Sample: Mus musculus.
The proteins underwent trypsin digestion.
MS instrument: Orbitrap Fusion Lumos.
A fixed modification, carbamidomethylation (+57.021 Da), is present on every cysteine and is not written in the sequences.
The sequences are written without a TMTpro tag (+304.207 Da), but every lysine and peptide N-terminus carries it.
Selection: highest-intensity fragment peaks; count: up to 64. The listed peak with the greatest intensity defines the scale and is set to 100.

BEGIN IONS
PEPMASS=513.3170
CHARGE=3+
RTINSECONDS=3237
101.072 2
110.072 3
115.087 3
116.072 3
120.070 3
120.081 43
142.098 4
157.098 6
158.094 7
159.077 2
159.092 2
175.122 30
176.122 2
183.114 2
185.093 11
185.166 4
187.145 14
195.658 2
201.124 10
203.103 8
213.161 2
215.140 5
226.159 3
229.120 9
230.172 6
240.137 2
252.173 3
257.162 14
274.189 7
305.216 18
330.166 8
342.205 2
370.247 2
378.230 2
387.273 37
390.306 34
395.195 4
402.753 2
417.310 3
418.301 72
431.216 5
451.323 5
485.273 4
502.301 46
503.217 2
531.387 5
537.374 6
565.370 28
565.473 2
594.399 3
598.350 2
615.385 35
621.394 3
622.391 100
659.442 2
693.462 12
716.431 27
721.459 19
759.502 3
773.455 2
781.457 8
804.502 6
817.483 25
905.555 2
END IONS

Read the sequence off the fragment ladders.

The precursor at m/z 513.3170, charge 3+, has a neutral mass of 1536.929 Da.

y ions read from the C-terminal end; the starting point is water plus a proton (19.018):
y1 175.122: +156.104 = R
y2 274.189: +99.067 = V
y3 387.273: +113.084 = L/I
y4 502.301: +115.028 = D
y5 615.385: +113.084 = L/I
y6 716.431: +101.046 = T
y7 817.483: +101.052 = T
MH+ exceeds the last y ion by 720.45, corresponding to residues left unassigned

b ions in order from the N-terminus, measured from a proton (1.007):
b1 418.301: +417.294 = L/I with the terminal +304.21
b2 565.370: +147.069 = F
b3 622.391: +57.021 = G
b4 721.459: +99.068 = V

Record: peptide IFGVTTLDIVR, matched; mass 1536.920 Da, calculated. Telling L from I takes more than these masses.

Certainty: very high
Assigned peaks: immonium F 120.081, int. GV 157.098, y1-NH3 158.094, y1 175.122, int. VT-H2O 183.114, int. TT-H2O 185.093, int. IV-CO 185.166, int. TL-CO 187.145, int. VT 201.124, int. TT 203.103, int. IV 213.161, int. TL 215.140, int. LD 229.120, y2-NH3 257.162, y2 274.189, tag ion 305.216, int. TLD 330.166, int. LDI 342.205, y3-NH3 370.247, y3 387.273, a1 390.306, b1 418.301, int. TTLD 431.216, y4-NH3 485.273, y4 502.301, a2 537.374, b2 565.370, a3 594.399, y5 615.385, b3 622.391, a4 693.462, y6 716.431, b4 721.459, b5-H2O 804.502, y7 817.483